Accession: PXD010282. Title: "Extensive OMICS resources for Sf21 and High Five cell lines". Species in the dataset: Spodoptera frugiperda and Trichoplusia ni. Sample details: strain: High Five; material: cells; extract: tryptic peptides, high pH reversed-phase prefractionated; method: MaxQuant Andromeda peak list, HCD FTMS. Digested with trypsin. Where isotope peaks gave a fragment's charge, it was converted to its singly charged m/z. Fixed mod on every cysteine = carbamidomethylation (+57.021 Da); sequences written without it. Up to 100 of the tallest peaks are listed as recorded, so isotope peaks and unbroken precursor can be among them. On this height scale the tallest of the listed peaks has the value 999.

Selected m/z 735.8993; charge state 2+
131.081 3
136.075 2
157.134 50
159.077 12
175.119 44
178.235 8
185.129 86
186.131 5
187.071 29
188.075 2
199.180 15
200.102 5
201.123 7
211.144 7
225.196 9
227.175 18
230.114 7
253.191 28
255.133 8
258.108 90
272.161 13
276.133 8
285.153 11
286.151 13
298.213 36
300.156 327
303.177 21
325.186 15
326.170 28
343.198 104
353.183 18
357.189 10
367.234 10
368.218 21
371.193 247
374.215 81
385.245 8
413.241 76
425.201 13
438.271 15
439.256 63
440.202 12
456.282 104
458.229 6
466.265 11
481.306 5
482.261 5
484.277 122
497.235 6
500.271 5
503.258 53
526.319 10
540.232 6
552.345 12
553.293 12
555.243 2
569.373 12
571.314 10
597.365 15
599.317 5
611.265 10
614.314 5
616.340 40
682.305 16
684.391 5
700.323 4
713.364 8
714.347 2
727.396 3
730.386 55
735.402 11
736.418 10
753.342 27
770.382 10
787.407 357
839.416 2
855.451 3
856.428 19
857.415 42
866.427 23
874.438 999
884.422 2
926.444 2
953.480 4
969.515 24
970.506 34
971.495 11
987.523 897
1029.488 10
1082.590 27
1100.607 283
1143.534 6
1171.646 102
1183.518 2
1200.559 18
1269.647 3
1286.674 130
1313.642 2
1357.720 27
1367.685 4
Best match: LADALLSGNLEAQR - secure
Monoisotopic mass: 1469.7838 Da
Precursor error: +0.2 ppm
Bond coverage: 13 of 13
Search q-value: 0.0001
Protein match: Protein DDI1 homolog 2 isoform X3 (LOC113495725, A0A7E5VQ60)
Location: 146-159
Organism: Trichoplusia ni
Precursor neutral mass: 1469.784 Da
Assigned peaks: a2 = 157.134, int AD-28 = 159.077, y1 = 175.119, b2 = 185.129, b2 13C = 186.131, int AD = 187.071, int AD 13C = 188.075, int LL-28 = 199.180, int AQ = 200.102, int LS = 201.123, int LL = 227.175, int ADA = 258.108, a3 = 272.161, y2-17 = 286.151, int ALL = 298.213, b3 = 300.156, y2 = 303.177, a4 = 343.198, b4-18 = 353.183, y3-17 = 357.189, b4 = 371.193, y3 = 374.215, int ALLS = 385.245, int DALL = 413.241, a5 = 456.282, b5-18 = 466.265, b5 = 484.277, y4 = 503.258, b6 = 597.365, y5-17 = 599.317, y5 = 616.340, b7 = 684.391, y6-17 = 713.364, y6 = 730.386, y7-17 = 770.382, y7 = 787.407, b9 = 855.451, y8-18 = 856.428, y8-17 = 857.415, y8 = 874.438, y9-18 = 969.515, y9 = 987.523, y10-18 = 1082.590, y10 = 1100.607, y11 = 1171.646, y12-17 = 1269.647, y12 = 1286.674, y13 = 1357.720